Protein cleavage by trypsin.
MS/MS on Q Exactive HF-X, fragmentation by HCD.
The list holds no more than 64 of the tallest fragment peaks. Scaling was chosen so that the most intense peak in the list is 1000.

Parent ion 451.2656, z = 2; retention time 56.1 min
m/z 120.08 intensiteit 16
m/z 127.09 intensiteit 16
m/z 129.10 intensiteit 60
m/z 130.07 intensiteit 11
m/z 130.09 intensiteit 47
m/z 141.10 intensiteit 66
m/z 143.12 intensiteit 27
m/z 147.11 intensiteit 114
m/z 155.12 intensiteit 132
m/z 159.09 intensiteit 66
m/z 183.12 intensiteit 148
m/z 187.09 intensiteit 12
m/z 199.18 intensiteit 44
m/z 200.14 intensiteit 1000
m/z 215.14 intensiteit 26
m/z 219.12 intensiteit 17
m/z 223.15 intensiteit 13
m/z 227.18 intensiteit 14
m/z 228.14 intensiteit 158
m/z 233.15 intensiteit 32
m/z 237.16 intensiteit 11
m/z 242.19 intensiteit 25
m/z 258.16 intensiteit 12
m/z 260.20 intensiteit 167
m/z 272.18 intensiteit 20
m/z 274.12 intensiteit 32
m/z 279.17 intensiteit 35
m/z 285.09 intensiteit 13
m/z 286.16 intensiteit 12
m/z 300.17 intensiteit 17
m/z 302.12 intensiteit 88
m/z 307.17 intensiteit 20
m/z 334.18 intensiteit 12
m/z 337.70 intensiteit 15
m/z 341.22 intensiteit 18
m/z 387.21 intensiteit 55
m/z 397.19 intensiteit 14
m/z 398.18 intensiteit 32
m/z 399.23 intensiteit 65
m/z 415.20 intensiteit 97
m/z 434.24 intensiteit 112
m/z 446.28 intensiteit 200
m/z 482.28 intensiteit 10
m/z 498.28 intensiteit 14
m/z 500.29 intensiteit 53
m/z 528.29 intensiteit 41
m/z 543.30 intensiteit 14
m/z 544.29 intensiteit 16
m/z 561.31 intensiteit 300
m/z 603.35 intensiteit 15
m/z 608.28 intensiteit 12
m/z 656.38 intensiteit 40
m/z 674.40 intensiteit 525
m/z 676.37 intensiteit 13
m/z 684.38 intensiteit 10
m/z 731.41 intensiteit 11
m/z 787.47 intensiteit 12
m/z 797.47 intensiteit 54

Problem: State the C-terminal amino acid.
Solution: That is lysine (K).

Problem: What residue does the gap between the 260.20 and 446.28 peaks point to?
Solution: Spacing 186.08 -> tryptophan (W), residue mass 186.08.

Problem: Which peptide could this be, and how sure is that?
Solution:
- NILN[Deamidated]WLK	secure

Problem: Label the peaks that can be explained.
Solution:
147.11,y1
260.20,y2
446.28,y3
561.31,y4
674.40,y5
337.70,y5++
228.14,b2
341.22,b3
129.10,y1-H2O
130.09,y1-NH3
242.19,y2-H2O
543.30,y4-H2O
544.29,y4-NH3
200.14,a2
199.18,internal IL-CO
227.18,internal IL
272.18,internal WL-CO
274.12,internal N[Deamidated]W-CO
300.17,internal WL
302.12,internal N[Deamidated]W
415.20,internal LN[Deamidated]W
528.29,internal ILN[Deamidated]W
159.09,immonium W

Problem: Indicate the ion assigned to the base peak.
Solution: The annotation at m/z 200.14 is a2, which stands for the first 2 residues (NI), charge 1+, minus CO.

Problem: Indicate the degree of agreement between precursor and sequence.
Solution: The theoretical value, m/z 451.2607, yields a relative error of +10.8 ppm.

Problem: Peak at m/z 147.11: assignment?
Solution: The m/z 147.11 peak is y1, meaning the last residue (K), charge 1+.